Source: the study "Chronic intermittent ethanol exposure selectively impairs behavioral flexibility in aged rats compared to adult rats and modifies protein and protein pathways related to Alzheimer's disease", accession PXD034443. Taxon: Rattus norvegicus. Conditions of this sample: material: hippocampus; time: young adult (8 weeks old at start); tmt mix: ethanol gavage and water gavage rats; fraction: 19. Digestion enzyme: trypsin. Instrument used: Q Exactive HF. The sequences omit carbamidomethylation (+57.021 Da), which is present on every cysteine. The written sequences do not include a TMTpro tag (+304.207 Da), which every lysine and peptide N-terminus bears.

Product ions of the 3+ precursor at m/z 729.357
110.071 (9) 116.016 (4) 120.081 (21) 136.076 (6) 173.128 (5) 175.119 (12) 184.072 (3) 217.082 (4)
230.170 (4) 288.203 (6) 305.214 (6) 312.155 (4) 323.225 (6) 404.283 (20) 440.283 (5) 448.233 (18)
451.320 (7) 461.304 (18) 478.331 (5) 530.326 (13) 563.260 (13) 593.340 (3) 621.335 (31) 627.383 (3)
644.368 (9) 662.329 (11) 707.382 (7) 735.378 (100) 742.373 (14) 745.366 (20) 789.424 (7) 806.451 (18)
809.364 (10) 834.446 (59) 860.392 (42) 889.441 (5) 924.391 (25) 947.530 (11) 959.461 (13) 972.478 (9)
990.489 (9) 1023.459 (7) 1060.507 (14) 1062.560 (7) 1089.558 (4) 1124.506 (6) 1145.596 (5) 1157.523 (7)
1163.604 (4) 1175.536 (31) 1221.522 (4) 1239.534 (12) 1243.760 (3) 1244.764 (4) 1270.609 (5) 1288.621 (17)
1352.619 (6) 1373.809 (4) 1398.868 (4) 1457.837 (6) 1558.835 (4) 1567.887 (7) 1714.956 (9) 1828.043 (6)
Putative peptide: VGCNVLDTVDM(ox)VDCLR
Posterior probability: 99%
Monoisotopic mass: 2185.0502 Da
Intensity explained: 73%
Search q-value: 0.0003
Protein match: Neuroligin-3 (Nlgn3, Q62889)
Residues: 338-353
Precursor neutral mass: 2185.049 Da
Peak identities:
175.12	y1
217.08	internal DT
288.20	y2
305.21	whole tag
404.28	b1
448.23	y3
461.30	b2
563.26	y4
593.34	a3
621.34	b3
662.33	y5
707.38	a4
735.38	b4
745.37	y6-CH4SO
806.45	a5
809.36	y6
834.45	b5
860.39	y7-CH4SO
924.39	y7
947.53	b6
959.46	y8-CH4SO
1023.46	y8
1060.51	y9-CH4SO
1062.56	b7
1124.51	y9
1145.60	b8-H2O
1163.60	b8
1175.54	y10-CH4SO
1221.52	y10-H2O
1239.53	y10
1288.62	y11-CH4SO
1352.62	y11